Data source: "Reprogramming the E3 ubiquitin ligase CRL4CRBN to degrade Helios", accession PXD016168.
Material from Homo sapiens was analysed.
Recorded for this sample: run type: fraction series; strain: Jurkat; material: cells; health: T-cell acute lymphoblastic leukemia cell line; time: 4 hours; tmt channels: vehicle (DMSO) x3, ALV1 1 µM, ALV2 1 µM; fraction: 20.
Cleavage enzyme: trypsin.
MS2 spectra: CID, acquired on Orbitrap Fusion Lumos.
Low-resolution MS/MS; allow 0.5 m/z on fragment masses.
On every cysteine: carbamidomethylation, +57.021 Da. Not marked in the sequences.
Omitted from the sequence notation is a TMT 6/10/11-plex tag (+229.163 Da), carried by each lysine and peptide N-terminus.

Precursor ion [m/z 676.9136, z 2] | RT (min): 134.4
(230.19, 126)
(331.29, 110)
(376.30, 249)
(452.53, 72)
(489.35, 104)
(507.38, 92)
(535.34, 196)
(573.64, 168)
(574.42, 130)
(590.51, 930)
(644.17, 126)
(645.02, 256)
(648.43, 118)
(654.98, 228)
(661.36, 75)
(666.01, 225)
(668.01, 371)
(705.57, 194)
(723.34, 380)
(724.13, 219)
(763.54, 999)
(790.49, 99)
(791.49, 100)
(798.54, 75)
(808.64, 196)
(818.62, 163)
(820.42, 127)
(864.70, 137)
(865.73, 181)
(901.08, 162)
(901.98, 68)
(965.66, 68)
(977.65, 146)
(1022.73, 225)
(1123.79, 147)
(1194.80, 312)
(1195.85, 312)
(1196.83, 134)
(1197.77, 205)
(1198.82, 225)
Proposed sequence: TGFLDTLK
ID confidence: 99%
Could also be: nothing close
PTMs: only the fixed ones; Intensity explained: 49%; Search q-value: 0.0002; Source protein: Cyclin-dependent kinase 4 inhibitor D (CDKN2D, P55273); Protein positions: 84-91; Species: Homo sapiens; Neutral mass: 1351.813 Da; Residues whose order the peaks leave open: none
Fragment matches: 376.30 y1, 489.35 y2, 590.51 y3, 705.57 y4, 818.62 y5, 965.66 y6, 1022.73 y7, 331.29 b1, 535.34 b3, 648.43 b4, 763.54 b5, 864.70 b6, 977.65 b7, 507.38 a3, 668.01 precursor-H2O(2+)